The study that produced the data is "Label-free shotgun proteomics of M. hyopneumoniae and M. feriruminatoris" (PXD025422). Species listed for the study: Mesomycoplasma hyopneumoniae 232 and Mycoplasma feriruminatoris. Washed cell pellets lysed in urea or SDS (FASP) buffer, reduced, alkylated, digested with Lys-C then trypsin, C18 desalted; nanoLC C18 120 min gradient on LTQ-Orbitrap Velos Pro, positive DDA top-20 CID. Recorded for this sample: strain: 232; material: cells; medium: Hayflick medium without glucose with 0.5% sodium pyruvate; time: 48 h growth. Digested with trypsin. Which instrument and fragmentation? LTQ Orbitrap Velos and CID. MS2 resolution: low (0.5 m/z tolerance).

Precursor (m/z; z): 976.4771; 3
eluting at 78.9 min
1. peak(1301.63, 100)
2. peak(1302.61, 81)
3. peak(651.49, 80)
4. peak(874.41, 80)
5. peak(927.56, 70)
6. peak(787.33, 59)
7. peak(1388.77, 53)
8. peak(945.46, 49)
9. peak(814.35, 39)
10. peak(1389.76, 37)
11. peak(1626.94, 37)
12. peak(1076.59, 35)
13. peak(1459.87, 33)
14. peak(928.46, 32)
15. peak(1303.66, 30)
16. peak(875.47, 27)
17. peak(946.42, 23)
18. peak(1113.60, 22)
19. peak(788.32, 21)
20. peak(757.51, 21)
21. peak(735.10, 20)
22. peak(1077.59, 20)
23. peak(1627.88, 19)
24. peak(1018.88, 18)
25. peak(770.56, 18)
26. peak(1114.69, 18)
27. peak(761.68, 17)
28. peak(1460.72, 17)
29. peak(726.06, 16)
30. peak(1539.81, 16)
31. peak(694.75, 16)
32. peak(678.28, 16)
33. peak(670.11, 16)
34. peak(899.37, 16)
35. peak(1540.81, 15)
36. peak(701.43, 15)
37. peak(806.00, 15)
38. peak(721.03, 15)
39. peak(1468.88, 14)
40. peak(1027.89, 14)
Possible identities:
1) TEREGQLIWNQLASPQMASPETSPEK, highly likely, 90%
Modified residues: none; Elemental formula: C125H199N35O44S; Calculated monoisotopic mass: 2926.4131 Da; Precursor error: -1.2 ppm; Share of listed intensity explained: 90%; Bond coverage: 11 of 25; Precursor neutral mass: 2926.409 Da
Labelled peaks: {"651.49": "y(12)^2", "678.28": "b(11)^2", "694.75": "y(13)^2", "701.43": "b(6)", "735.10": "b(12)^2", "761.68": "b(13)-18^2", "770.56": "b(13)^2", "787.33": "y(7)", "788.32": "y(7) M+1", "814.35": "b(7) or b(14)^2", "874.41": "y(8)", "875.47": "y(8) M+1", "927.56": "b(8)", "928.46": "b(8) M+1", "945.46": "y(9)", "946.42": "y(9) M+1", "1018.88": "b(18)-18^2 or b(18)-17^2", "1027.89": "b(18)^2", "1076.59": "y(10)", "1077.59": "y(10) M+1", "1113.60": "b(9)", "1114.69": "b(9) M+1", "1301.63": "y(12)", "1302.61": "y(12) M+1", "1388.77": "y(13)", "1389.76": "y(13) M+1", "1459.87": "y(14)", "1460.72": "y(14) M+1", "1468.88": "b(12)", "1539.81": "b(13)", "1540.81": "b(13) M+1", "1626.94": "b(14)", "1627.88": "b(14) M+1"}